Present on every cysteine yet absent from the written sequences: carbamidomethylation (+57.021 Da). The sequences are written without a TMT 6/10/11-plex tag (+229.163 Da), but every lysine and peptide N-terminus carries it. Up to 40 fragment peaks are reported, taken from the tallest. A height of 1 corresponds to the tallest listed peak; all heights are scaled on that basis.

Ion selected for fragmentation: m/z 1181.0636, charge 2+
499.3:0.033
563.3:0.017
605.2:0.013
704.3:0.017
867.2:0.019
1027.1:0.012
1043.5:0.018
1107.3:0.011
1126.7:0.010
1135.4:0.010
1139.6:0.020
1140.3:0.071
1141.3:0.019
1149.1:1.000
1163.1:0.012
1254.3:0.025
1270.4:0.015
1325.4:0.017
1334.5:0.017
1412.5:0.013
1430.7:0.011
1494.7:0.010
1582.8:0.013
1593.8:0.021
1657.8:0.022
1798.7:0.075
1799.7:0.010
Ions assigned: [(1657.8, "y15"), (1254.3, "b9"), (1412.5, "b11"), (1798.7, "b15"), (1799.7, "b15 isotope")]
Top candidate: NCTVYCGGIASGLTDQLM(+15.99)R - probable
Precursor mass error: +0.0 ppm
Explained intensity: 10%
Bond coverage: 4 of 18
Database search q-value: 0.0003
Source protein: Nucleolysin TIAR (TIAL1, Q01085)
Residues: 204-222
Residues the ladder does not order: N1-V4, Y5-I9, A10-S11, G12-D15, Q16-R19

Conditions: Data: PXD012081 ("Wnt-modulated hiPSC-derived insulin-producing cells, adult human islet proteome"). Origin (species): Homo sapiens. Cells and islets lysed, FASP digestion, TMT 11-plex labelling, offline basic pH reversed-phase fractionation into 12 fractions; nanoLC (Accucore C18, 2.5 h gradient) on Orbitrap Fusion with multi-notch SPS-MS3 quantification. Protease used: trypsin. Instrument: Orbitrap Fusion (fragmentation by CID). Low-resolution MS/MS; allow 0.5 m/z on fragment masses.